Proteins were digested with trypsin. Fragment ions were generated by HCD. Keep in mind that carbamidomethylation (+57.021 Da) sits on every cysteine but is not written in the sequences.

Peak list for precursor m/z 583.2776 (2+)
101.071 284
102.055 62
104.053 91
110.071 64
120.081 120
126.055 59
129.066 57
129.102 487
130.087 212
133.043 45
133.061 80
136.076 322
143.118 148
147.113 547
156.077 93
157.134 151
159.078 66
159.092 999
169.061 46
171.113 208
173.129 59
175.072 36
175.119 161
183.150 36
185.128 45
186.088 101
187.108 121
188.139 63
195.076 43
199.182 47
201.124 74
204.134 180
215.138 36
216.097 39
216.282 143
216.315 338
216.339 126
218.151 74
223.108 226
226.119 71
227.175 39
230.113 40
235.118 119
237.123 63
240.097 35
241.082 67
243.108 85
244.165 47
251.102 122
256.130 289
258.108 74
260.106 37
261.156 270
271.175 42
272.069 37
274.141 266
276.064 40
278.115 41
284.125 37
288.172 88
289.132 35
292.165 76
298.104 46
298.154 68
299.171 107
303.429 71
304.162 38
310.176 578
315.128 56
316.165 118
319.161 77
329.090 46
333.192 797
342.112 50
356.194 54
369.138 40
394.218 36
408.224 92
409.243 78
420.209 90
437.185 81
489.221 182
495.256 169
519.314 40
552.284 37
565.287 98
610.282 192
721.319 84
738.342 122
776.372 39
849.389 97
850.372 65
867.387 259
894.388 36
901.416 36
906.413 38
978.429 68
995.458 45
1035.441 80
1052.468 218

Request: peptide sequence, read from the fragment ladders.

Precursor: m/z 583.2776; charge: 2+; neutral mass: 1164.541 Da.

The y series goes from the C-terminus, and its starting value is water plus a proton (19.018):
y1 147.113: +128.095 = K
y2 204.134: +57.021 = G
y3 261.156: +57.022 = G
y4 408.224: +147.068 = F
y5 495.256: +87.032 = S
y6 610.282: +115.026 = D
y7 738.342: +128.060 = Q
y8 867.387: +129.045 = E
y10 1052.468: +185.081 = a mass that would fit A + N, or G + Q
Beyond the last y ion, up to the whole peptide (MH+): 113.08 = L/I

b-ion ladder, read starting at the N-terminus, from a single proton (1.007):
b2 171.113: +170.106 = a mass that would fit A + V, or G + L/I
b3 299.171: +128.058 = Q

From b 171.113, y 1052.468 and the neutral mass: 57.03 = G

The sequence assigned to this spectrum is LGQEQDSFGGK, and its computed mass is 1164.541 Da. Telling L from I takes more than these masses.

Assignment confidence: 99%
Fragment matches: 147.113 is y1 | 129.102 is y1-H2O | 101.071 is Q immonium | 261.156 is y3 | 867.387 is y8 | 1052.468 is y10 | 130.087 is y1-NH3 | 171.113 is b2 | 610.282 is y6 | 489.221 is y9-H2O^2 | 204.134 is y2 | 495.256 is y5 | 143.118 is a2 | 738.342 is y7 | 187.108 is y2-NH3 | 120.081 is F immonium | 299.171 is b3 | 408.224 is y4 | 721.319 is y7-NH3 | 1035.441 is y10-NH3 | 102.055 is E immonium | 315.128 is internal GQE | 271.175 is a3